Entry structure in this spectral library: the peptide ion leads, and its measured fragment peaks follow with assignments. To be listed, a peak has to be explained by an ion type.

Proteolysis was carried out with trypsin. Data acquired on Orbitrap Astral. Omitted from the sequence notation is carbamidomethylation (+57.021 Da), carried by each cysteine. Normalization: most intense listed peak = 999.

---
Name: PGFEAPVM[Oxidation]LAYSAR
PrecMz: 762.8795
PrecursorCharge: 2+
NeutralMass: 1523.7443
Mz: [120.080, 127.086, 155.081, 175.119, 177.102, 205.097, 274.155, 277.118, 302.150, 333.188, 348.155, 403.197, 413.182, 431.192, 474.234, 496.251, 502.229, 512.267, 547.786, 567.289, 680.370, 827.408, 959.530, 1023.529, 1030.569, 1094.566, 1159.612, 1223.609]
height: [373, 87, 645, 117, 117, 141, 149, 142, 493, 84, 181, 169, 86, 549, 273, 109, 434, 172, 89, 133, 96, 88, 999, 832, 353, 235, 165, 106]
label: ["imm. F", "a2", "b2", "y1", "GF-CO internal", "GF internal", "a3", "FE internal", "b3", "y3", "FEA internal", "a4", "b4-H2O", "b4", "a5", "y4", "b5", "y9(2+)", "y10(2+)", "y5", "y6", "y7", "y9-CH4SO", "y9", "y10-CH4SO", "y10", "y11-CH4SO", "y11"]
P(correct): 0.99

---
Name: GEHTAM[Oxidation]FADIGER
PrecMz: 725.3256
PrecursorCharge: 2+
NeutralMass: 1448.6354
Mz: [110.071, 175.119, 306.120, 324.130, 425.178, 474.266, 478.205, 496.214, 623.287, 632.292, 660.330, 693.324, 716.317, 807.399, 890.436, 961.471, 1025.471, 1062.522, 1126.522]
height: [712, 430, 454, 999, 337, 865, 373, 217, 393, 366, 260, 374, 551, 333, 268, 638, 362, 666, 358]
label: ["imm. H", "y1", "b3-H2O", "b3", "b4", "y4", "b5-H2O", "b5", "y11-H2O(2+)", "y11(2+)", "y6", "prec-CH4SO(2+)", "prec-H2O(2+)", "y7", "y8-CH4SO", "y9-CH4SO", "y9", "y10-CH4SO", "y10"]
P(correct): 0.99

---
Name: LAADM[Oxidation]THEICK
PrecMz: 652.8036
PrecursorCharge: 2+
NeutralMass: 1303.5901
Mz: [129.102, 133.043, 147.113, 157.133, 185.128, 307.142, 525.222, 528.741, 549.269, 551.737, 560.741, 564.259, 564.761, 596.260, 620.803, 621.303, 686.328, 885.377, 998.456, 1056.478, 1120.477]
height: [395, 243, 341, 690, 883, 999, 336, 307, 240, 192, 656, 275, 279, 541, 273, 316, 290, 226, 169, 192, 379]
label: ["y1-H2O", "imm. C(cam)", "y1", "a2", "b2", "y2", "y8(2+)", "y9-CH4SO(2+)", "y4", "y9-H2O(2+)", "y9(2+)", "y10-CH4SO(2+)", "y10-CH4SO(2+) M+1", "y10(2+)", "prec-CH4SO(2+)", "prec-CH4SO(2+) M+1", "y5", "b8", "b9", "y9-CH4SO", "y9"]
P(correct): 0.99